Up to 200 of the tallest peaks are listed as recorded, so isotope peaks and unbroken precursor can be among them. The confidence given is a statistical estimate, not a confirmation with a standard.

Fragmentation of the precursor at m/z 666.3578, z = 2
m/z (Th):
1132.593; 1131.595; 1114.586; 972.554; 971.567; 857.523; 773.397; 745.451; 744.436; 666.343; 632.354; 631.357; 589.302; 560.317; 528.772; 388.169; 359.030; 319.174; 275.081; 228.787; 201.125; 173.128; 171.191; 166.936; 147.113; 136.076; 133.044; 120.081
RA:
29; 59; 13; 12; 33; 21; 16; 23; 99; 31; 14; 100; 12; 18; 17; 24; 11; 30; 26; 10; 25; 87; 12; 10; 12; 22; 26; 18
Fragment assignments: y3 319.17 | y5 560.32 | y6 631.36 | y7 744.44 | y8 857.52 | y9 971.57 | y10 1131.60 | b2 201.13 | a2 173.13 | C(+57.02)N internal 275.08 | C(+57.02)NL internal 388.17 | C(cam) immonium 133.04 | y6 isotope 632.35 | y10 isotope 1132.59
Best candidate: TVC(+57.02)NLIAQLGSR [almost certain]
Elemental formula: C55H98N18O18S
Theoretical neutral mass: 1330.7027 Da
Matched intensity: 73%
Cleavages seen: 7 of 11
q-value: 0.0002
Protein match: tripeptidyl-peptidase II (AO090011000235, Q2U0Z5)
Location: 368-379
Species: Aspergillus oryzae

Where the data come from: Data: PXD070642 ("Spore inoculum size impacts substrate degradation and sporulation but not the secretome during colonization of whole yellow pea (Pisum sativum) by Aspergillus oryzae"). Species in the dataset: Lathyrus oleraceus and Aspergillus oryzae RIB40. Conditions of this sample: material: aqueous extract of colonized pea; time: 7 days; medium: whole yellow pea (solid-state fermentation). Digestion enzyme: trypsin. Data acquired on Orbitrap Exploris 480.